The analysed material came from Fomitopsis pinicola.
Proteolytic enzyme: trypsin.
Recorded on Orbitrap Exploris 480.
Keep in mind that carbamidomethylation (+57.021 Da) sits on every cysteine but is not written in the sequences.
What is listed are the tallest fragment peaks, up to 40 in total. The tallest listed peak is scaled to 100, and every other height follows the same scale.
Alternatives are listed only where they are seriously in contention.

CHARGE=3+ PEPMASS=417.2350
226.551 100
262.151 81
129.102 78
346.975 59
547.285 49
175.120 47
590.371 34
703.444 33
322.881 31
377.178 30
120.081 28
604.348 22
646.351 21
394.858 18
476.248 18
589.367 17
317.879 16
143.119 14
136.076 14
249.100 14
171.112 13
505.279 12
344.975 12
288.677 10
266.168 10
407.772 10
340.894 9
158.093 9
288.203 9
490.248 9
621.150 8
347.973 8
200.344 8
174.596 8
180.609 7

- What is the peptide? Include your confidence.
  YKGGVVVAVDSR - 0.99

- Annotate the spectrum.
  y1 +R: 175.120
y2 +S: 262.151
y3 +D: 377.178
y4 +V: 476.248
y5 +A: 547.285
y6 +V: 646.351
b5: 505.279
b6 +V: 604.348
y1-NH3: 158.093
imm Y: 136.076

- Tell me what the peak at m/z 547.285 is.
  The peak at m/z 547.285 comes from y5, that is, the last 5 residues (AVDSR), charge 1+.

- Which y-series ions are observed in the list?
  y1, y2, y3, y4, y5 and y6.

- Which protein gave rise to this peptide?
  Proteasome subunit beta (FOMPIDRAFT_1025230, S8FEG6, Fomitopsis schrenkii), residues 90 to 101.